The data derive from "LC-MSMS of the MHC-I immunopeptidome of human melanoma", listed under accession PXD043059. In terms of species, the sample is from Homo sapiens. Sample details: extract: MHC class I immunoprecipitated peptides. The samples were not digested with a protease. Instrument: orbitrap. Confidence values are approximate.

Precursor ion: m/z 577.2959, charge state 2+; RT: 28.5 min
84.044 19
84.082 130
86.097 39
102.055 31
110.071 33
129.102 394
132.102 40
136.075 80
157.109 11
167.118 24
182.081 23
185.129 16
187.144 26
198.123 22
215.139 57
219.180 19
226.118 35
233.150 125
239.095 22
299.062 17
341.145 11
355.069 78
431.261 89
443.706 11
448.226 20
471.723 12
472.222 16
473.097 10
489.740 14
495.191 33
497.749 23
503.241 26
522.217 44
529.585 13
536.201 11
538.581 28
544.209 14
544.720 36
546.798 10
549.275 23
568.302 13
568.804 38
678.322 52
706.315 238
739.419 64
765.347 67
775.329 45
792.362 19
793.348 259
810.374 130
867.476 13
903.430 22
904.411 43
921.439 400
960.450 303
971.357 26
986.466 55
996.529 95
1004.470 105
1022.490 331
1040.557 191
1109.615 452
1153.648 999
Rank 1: RYQEESKTL
Certainty: 99%
Mods: none | Formula: C49H80N14O18 | Calculated mass: 1152.5775 Da | Error: -0.2 ppm | Explained intensity: 37% | Cleavages seen: 5 of 8 | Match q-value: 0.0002 | Protein: Cleavage and polyadenylation specificity factor subunit 1 (CPSF1, Q10570) | Protein's organism: Homo sapiens
Matched peaks: 84.044: imm(E-H2O) | 84.082: imm(K-NH3) | 86.097: imm(L/I) | 102.055: imm(E) | 132.102: y1+ | 136.075: imm(Y) | 215.139: y2-H2O+ | 233.150: y2+ | 448.226: b3+ | 503.241: b8-NH3++ | 678.322: a5+ | 706.315: b5+ | 765.347: a6+ | 793.348: b6+ | 903.430: b7-H2O+ | 904.411: b7-NH3+ | 921.439: b7+ | 1004.470: b8-H2O+ | 1022.490: b8+